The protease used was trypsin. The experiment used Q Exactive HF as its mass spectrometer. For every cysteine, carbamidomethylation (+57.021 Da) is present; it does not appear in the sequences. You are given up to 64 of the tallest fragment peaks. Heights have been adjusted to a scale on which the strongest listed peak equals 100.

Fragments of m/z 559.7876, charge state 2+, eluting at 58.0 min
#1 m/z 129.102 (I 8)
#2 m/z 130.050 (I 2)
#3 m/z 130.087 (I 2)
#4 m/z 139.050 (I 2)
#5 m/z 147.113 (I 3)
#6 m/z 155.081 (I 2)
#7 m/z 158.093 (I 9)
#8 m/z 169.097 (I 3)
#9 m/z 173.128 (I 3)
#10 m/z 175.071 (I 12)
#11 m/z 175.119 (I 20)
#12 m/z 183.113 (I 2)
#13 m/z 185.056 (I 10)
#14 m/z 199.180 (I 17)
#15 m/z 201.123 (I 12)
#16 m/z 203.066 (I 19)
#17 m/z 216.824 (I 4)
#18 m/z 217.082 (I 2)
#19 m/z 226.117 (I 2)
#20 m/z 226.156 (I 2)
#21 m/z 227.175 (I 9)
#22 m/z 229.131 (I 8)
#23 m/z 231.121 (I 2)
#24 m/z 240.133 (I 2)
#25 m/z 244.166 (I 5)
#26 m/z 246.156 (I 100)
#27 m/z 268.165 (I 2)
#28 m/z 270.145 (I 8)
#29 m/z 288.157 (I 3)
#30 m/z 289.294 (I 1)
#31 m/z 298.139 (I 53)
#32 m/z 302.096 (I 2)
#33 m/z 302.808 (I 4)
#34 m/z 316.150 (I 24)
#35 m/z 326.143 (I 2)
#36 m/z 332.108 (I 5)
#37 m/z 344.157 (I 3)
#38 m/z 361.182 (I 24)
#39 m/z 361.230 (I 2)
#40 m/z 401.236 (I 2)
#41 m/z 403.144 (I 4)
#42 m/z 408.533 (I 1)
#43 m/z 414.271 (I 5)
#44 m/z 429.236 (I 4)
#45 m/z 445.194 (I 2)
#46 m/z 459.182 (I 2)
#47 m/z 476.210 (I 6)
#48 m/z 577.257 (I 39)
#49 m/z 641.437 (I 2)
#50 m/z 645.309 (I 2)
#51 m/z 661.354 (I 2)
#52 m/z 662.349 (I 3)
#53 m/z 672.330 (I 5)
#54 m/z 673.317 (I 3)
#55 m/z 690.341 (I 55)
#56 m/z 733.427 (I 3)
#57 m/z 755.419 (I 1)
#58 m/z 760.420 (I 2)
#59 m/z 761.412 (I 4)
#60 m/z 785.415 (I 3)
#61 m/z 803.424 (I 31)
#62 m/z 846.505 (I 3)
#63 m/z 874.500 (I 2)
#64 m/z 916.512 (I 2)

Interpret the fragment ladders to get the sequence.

Taking the precursor at m/z 559.7876 with its charge of 2+, we get a neutral mass of 1117.561 Da.

y series from the C-terminal end, starting value H2O + H+ (19.018):
y1 175.119: +156.101 = R
y2 246.156: +71.037 = A
y3 361.182: +115.026 = D
y4 476.210: +115.028 = D
y5 577.257: +101.047 = T
y6 690.341: +113.084 = L/I
y7 803.424: +113.083 = L/I
y8 916.512: +113.088 = L/I
How far from the last y ion to MH+? 202.06 = a gap, perhaps D + S

b series, reading in from the N-terminus, initial value a proton (1.007):
b2 203.066: +202.059 = a gap, perhaps A + M, or D + S
b3 316.150: +113.084 = L/I
b4 429.236: +113.086 = L/I

From these steps alone: <gap 202.059>LLLTDDAR. Read L as L or I.

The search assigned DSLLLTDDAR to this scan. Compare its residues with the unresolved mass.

202.059: DS, 202.059 by calculation
Whole peptide: calculated 1117.562 Da, measured 1117.561.

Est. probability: 99%
Peak annotations: y1-NH3 at 158.09, int(SL-CO) at 173.13, a2 at 175.07, y1 at 175.12, int(SL-H2O) at 183.11, b2-H2O at 185.06, int(LL-CO) at 199.18, int(SL) at 201.12, b2 at 203.07, int(TD) at 217.08, int(LL) at 227.18, y2-NH3 at 229.13, y2 at 246.16, a3 at 288.16, b3-H2O at 298.14, int(DDA) at 302.10, b3 at 316.15, int(TDD) at 332.11, y3-NH3 at 344.16, y3 at 361.18, a4 at 401.24, int(TDDA) at 403.14, b4 at 429.24, int(LTDD) at 445.19, y4-NH3 at 459.18, y4 at 476.21, y5 at 577.26, y6-H2O at 672.33, y6-NH3 at 673.32, y6 at 690.34, y7-H2O at 785.42, y7 at 803.42, y8 at 916.51